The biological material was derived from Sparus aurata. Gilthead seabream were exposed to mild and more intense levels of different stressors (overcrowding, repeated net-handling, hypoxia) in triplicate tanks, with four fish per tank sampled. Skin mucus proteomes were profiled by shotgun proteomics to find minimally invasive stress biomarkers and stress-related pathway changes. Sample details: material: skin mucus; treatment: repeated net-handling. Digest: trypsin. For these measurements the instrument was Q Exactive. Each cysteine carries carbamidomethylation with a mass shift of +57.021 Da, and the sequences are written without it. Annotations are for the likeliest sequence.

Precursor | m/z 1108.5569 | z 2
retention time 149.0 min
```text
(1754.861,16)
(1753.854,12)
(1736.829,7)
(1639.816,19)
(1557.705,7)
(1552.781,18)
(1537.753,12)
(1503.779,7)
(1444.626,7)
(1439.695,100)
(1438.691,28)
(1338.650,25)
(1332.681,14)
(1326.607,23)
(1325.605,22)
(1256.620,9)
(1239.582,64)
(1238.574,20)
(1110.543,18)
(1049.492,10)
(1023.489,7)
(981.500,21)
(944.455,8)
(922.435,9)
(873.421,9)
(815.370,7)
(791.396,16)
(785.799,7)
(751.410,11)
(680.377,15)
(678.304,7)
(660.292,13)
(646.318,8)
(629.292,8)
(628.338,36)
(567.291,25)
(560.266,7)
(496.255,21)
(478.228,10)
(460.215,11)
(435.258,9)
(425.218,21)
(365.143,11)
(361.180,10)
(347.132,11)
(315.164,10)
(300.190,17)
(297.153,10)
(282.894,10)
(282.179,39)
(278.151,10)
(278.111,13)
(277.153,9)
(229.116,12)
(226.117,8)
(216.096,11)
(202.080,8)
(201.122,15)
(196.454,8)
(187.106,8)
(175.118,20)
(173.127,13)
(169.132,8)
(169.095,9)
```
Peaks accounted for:
ion	m/z
b(2)-H2O	169.095
int SL-CO	173.127
b(2)	187.106
int SL	201.122
int NS	202.080
int VE	229.116
int LY	277.153
int YN	278.111
y(2)	278.151
b(3)-H2O	282.179
int NSI-H2O	297.153
b(3)	300.190
int NSI	315.164
int YNS-H2O	347.132
int YNS	365.143
y(3)	425.218
int SLYN	478.228
y(4)	496.255
b(5)-NH3	560.266
y(5)	567.291
b(6)-H2O	646.318
y(6)	680.377
y(7)	751.410
y(9)	981.500
y(10)	1110.543
y(11)	1239.582
y(12)	1338.650
y(13)	1439.695
y(14)	1552.781
y(15)	1639.816
y(16)-NH3	1736.829
y(16)	1753.854
y(16) isotope	1754.861
Leading candidate: VSLYNSITVEETEALAAFMK
P(correct): 0.99
Modifications: none
Calculated monoisotopic mass: 2215.1082 Da
Backbone bonds with an ion: 16 of 19
Protein match: Phosphoserine aminotransferase (PSAT1, A0A671XPG8)
Taxon: Sparus aurata
Precursor neutral mass: 2215.099 Da
Residues whose order the peaks leave open: V1-S2, T12-E13, M19-K20